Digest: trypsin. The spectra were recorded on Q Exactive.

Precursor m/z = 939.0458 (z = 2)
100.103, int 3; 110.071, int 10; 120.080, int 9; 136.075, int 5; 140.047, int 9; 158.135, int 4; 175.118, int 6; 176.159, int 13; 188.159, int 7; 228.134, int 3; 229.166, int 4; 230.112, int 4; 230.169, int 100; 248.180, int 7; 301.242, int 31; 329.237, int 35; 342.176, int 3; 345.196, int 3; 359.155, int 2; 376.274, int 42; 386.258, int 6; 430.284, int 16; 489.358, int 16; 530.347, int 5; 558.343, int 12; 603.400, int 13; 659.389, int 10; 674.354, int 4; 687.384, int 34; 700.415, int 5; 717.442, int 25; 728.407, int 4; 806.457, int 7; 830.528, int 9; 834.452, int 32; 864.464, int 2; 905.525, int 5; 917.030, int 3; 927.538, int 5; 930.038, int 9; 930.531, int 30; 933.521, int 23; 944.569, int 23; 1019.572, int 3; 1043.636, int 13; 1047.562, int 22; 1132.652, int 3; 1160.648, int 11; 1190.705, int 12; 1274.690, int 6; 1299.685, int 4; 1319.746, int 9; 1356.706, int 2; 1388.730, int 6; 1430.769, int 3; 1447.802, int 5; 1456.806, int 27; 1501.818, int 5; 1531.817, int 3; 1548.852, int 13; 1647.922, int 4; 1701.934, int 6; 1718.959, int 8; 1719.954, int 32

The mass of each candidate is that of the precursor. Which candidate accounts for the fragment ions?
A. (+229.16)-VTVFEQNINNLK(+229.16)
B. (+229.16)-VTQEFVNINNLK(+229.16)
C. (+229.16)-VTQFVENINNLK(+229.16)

Option B. Matched b and y ions stand at 16 for A, 22 for B and 18 for C.

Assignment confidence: 99%
Assignments: 120.080 is Imm-F; 228.134 is internal-NI; 230.112 is internal-TQ; 230.169 is tag ion; 301.242 is a1; 329.237 is b1; 342.176 is internal-NIN; 359.155 is internal-TQE; 376.274 is y1; 430.284 is b2; 489.358 is y2; 530.347 is a3; 558.343 is b3; 603.400 is y3; 659.389 is a4; 687.384 is b4; 700.415 is y4-17; 717.442 is y4; 806.457 is a5; 830.528 is y5; 834.452 is b5; 905.525 is a6; 927.538 is y6-17; 930.038 is prec-18^2; 930.531 is prec-17^2; 933.521 is b6; 944.569 is y6; 1019.572 is a7; 1043.636 is y7; 1047.562 is b7; 1132.652 is a8; 1160.648 is b8; 1190.705 is y8; 1274.690 is b9; 1319.746 is y9; 1388.730 is b10; 1430.769 is y10-17; 1447.802 is y10; 1501.818 is b11; 1531.817 is y11-17; 1548.852 is y11